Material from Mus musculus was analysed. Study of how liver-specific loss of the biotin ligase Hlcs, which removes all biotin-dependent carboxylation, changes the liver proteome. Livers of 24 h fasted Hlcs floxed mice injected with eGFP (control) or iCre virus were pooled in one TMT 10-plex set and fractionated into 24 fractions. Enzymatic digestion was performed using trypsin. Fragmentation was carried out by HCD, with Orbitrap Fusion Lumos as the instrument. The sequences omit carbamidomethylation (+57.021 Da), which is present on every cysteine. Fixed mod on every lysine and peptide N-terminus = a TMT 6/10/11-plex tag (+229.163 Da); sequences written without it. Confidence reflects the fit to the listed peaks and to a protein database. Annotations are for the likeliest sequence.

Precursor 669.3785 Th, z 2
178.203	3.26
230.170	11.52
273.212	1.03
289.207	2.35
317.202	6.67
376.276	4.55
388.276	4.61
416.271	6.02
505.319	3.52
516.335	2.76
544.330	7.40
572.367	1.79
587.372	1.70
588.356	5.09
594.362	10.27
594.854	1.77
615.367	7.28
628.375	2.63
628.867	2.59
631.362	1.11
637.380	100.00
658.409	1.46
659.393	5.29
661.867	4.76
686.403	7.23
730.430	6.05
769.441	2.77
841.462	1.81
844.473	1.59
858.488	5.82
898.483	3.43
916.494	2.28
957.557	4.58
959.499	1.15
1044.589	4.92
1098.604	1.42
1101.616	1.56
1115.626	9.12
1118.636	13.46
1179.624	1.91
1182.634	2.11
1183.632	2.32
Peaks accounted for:
376.276  y1 +K
505.319  y2 +E
317.202  b1 +S
416.271  b2 +V
544.330  b3 +Q
615.367  b4 +A
686.403  b5 +A
588.356  y3-CH4SO
659.393  y4-CH4SO
730.430  y5-CH4SO
858.488  y6-CH4SO
957.557  y7-CH4SO
769.441  b6-CH4SO
898.483  b7-CH4SO
289.207  a1
388.276  a2
516.335  a3
587.372  a4
658.409  a5
637.380  precursor-CH4SO^2+
230.170  intact tag
Call: SVQAAM(+15.99)EK
Match confidence: 99%
Other possibilities: none
Molecular formula: C51[13C]8H102N12[15N]2O18S
Organism: Mus musculus
Precursor neutral mass: 1336.742 Da